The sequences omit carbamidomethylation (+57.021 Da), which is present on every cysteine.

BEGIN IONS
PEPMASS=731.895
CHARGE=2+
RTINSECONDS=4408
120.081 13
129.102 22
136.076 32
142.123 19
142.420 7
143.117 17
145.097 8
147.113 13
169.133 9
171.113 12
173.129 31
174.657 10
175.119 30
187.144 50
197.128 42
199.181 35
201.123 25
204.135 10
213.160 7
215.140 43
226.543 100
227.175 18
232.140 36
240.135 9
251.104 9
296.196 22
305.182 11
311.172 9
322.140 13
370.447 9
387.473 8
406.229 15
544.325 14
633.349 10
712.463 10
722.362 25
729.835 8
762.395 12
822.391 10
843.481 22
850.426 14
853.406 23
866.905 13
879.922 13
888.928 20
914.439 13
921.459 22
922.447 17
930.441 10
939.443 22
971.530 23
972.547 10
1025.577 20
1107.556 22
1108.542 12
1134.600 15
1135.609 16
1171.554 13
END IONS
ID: GISAYQLWQIQR
ID confidence: 99%
Not ruled out: none
Monoisotopic mass: 1461.7728 Da
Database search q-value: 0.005
Precursor neutral mass: 1461.775 Da
Residues whose order the peaks leave open: G1-I2, S3-A4, L7-W8, Q9-Q11
Explained peaks: 136.076 (imm(Y)); 175.119 (y1+); 971.530 (y7+); 843.481 (y6+); 143.117 (a2+); 1135.609 (y8+ iso1); 1134.600 (y8+); 544.325 (y4+); 171.113 (b2+); 311.172 (b4-H2O+); 240.135 (b3-H2O+)

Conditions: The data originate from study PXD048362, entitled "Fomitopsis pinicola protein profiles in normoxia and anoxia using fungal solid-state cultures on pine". In terms of species, the sample is from Fomitopsis pinicola. Protein digestion was performed with trypsin. Instrument used: Orbitrap Exploris 480.